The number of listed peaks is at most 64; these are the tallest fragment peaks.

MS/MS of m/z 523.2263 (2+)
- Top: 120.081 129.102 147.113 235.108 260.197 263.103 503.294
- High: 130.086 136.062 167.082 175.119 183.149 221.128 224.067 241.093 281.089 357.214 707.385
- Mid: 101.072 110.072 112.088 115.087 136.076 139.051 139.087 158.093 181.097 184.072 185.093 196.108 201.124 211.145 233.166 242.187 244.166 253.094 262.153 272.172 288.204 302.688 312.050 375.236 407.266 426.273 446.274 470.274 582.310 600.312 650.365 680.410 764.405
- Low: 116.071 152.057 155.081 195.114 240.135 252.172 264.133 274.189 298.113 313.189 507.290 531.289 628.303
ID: S(ph)NGGFGATVR (99%)
Elemental formula: C40H65N14O17P; Calculated mass: 1044.4390 Da; Precursor error: -0.9 ppm; Explained intensity: 25%; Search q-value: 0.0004; Source protein: UBA domain-containing protein 3 (NCU01150, Q1K754); Protein positions: 190-199; Measured neutral mass: 1044.438 Da; Order not shown by the fragments: S1-N2
Peak assignments:
112.088  immonium R-NH3
120.081  immonium F
158.093  y(1)-NH3
175.119  y(1)
184.072  b(2)-H3PO4
241.093  b(3)-H3PO4
274.189  y(2)
298.113  b(4)-H3PO4
375.236  y(3)
446.274  y(4)
503.294  y(5)
650.365  y(6)
707.385  y(7)
764.405  y(8)

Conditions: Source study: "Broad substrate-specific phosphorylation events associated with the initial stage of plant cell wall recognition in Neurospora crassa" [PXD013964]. Source species: Neurospora crassa. Recorded for this sample: strain: FGSC 2489; genotype: wild type; medium: Vogel's salts, pre-grown on 2% sucrose; treatment: glucomannodextrins; dose: 2 mM; time: 2 minute; extract: IMAC phosphopeptide enrichment. The protease used was trypsin. For these measurements the instrument was Q Exactive.